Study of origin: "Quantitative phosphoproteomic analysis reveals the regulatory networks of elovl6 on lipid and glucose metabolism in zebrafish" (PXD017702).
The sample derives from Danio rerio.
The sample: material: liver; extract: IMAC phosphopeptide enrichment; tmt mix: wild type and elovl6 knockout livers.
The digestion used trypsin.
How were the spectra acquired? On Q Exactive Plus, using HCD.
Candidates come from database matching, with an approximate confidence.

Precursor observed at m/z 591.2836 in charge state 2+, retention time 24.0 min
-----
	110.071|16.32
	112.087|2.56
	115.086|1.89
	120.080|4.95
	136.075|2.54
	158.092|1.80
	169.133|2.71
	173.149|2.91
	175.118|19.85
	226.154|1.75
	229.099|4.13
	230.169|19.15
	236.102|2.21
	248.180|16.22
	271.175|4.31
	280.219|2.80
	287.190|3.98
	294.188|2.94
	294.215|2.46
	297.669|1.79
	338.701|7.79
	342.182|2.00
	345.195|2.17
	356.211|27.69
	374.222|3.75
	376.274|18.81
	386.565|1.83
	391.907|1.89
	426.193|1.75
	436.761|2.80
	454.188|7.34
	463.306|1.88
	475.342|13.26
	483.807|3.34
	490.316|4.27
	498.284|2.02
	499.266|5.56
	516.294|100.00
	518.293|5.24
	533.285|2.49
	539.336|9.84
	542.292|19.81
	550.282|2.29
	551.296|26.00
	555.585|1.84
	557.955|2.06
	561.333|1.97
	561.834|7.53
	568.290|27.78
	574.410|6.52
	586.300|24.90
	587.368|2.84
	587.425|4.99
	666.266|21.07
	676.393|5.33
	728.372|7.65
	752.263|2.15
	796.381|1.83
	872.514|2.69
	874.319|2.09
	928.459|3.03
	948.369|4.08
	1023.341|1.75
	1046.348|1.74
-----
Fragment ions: 175.118 (y1), 516.294 (y4), 728.372 (y6), 287.190 (b1), 454.188 (b2), 666.266 (b4), 158.092 (y1-NH3), 271.175 (y2-NH3), 498.284 (y4-H2O), 499.266 (y4-NH3), 356.211 (b2-H3PO4), 568.290 (b4-H3PO4), 796.381 (b6-H3PO4), 426.193 (a2), 542.292 (prec-H3PO4 2+), 229.099 (internal PM), 342.182 (internal PMI), 112.087 (imm R-NH3), 230.169 (intact tag)
Rank 1: (+229.16)-GS(+79.97)PDPMIR
Est. probability: 0.99
Elemental formula: C44[13C]4H82N12[15N]O17PS
Theoretical neutral mass: 1180.5515 Da
Matched intensity: 53%
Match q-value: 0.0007
Protein match: Uncharacterized protein rbm6 isoform X1 (rbm6, A0A8M2BDH1)
Taxon: Danio rerio